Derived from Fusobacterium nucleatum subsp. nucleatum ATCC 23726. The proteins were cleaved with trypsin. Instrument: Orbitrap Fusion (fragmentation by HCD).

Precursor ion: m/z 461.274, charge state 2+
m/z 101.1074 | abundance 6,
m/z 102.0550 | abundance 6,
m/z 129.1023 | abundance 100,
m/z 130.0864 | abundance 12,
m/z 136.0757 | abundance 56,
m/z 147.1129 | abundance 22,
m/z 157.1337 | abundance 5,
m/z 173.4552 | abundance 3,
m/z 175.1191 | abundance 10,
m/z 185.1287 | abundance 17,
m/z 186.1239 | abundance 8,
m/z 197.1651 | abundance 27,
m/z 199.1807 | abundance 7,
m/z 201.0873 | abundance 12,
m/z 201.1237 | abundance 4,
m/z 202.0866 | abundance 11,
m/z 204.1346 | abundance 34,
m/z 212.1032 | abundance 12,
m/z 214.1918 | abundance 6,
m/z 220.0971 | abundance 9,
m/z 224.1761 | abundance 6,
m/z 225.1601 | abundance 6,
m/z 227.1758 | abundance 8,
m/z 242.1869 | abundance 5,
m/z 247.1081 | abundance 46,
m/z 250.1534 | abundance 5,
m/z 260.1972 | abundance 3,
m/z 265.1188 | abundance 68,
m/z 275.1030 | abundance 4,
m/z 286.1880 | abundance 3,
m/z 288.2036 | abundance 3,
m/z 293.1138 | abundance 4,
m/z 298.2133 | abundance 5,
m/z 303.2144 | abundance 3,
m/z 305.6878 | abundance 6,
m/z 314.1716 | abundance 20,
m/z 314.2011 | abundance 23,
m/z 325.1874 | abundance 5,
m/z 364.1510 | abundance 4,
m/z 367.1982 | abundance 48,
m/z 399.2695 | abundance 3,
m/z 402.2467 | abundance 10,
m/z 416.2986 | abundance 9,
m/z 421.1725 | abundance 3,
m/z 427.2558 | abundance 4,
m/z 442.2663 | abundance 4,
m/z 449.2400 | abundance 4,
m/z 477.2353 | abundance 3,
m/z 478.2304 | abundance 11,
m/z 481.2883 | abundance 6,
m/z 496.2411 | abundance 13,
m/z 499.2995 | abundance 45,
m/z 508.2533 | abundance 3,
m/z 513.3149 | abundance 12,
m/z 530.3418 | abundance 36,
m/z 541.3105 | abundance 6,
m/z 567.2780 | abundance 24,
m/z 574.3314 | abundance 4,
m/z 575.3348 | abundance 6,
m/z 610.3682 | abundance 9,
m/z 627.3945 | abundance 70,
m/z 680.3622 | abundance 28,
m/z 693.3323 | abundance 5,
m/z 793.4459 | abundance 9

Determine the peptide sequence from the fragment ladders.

Precursor record: m/z 461.274 | charge 2+ | neutral mass 920.533 Da.

y series, read from the C-terminus, beginning at water plus a proton (19.018):
y1 147.1129: +128.0951 = K
y2 204.1346: +57.0217 = G
y3 367.1982: +163.0636 = Y
y4 496.2411: +129.0429 = E
y5 567.2780: +71.0369 = A
y6 680.3622: +113.0842 = L/I
y7 793.4459: +113.0837 = L/I
Remainder from the last y ion to MH+: 128.09 = K

For the matched peptide, KIIAEYGK, the calculated mass is 920.533 Da. These steps cannot tell L from I.

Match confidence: confident, 99%
Marked peaks:
- 101.1074: a1
- 102.0550: imm. E
- 129.1023: y1-H2O
- 130.0864: y1-NH3
- 136.0757: imm. Y
- 147.1129: y1
- 186.1239: y2-H2O
- 204.1346: y2
- 214.1918: a2
- 224.1761: b2-H2O
- 225.1601: b2-NH3
- 242.1869: b2
- 298.2133: IIA internal
- 314.1716: IAE internal
- 364.1510: AEY internal
- 367.1982: y3
- 421.1725: AEYG internal
- 427.2558: IIAE internal
- 477.2353: IAEY internal
- 478.2304: y4-H2O
- 496.2411: y4
- 567.2780: y5
- 680.3622: y6
- 793.4459: y7